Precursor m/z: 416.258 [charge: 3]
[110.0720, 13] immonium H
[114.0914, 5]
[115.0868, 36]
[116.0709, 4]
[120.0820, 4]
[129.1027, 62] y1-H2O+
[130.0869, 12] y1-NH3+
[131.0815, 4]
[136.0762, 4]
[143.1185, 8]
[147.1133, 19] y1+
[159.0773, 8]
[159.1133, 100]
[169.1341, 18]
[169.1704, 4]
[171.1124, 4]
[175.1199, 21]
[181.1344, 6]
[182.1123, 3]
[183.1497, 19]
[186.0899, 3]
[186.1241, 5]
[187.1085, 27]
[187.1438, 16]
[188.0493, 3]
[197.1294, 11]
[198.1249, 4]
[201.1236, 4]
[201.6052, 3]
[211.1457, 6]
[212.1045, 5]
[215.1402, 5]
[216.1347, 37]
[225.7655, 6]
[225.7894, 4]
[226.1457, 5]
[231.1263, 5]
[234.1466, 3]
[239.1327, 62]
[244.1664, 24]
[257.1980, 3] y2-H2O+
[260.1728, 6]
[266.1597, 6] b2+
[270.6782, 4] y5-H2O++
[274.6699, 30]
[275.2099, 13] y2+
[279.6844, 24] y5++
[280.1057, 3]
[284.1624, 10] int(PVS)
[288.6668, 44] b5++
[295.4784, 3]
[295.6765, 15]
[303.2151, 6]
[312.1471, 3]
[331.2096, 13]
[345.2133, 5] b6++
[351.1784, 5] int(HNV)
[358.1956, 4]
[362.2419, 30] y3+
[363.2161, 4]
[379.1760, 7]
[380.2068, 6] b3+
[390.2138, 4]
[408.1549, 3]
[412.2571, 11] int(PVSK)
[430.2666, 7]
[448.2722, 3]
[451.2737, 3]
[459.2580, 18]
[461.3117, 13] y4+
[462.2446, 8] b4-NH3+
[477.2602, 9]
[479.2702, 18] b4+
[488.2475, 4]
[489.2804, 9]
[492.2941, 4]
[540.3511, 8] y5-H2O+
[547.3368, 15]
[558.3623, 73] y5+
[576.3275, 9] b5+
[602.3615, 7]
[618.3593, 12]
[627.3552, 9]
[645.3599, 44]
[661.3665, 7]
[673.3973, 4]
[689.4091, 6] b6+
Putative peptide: KHNVPIPVSKK, 0.99
Calculated monoisotopic mass: 1245.7557 Da
Cleavages seen: 9 of 10
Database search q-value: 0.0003
Neutral mass: 1245.752 Da

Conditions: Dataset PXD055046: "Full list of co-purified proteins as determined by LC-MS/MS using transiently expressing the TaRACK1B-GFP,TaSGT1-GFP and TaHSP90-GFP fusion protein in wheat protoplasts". Sampled organism(s): Triticum aestivum. Protoplasts harvested 16 h after transfection, lysed, immunoprecipitated on beads, glycine elution; SDS lysis, overnight trypsin digestion, C18 desalting; nanoLC (Easy nLC) Q Exactive LC-MS/MS, data-dependent acquisition. Experimental condition: material: protoplasts; genotype: transient expression of TaSGT1-GFP; treatment: bait TaSGT1-GFP; time: 16 h after transfection; extract: immunoprecipitation eluate. The protease here was trypsin. The technique used to fragment the peptides was HCD.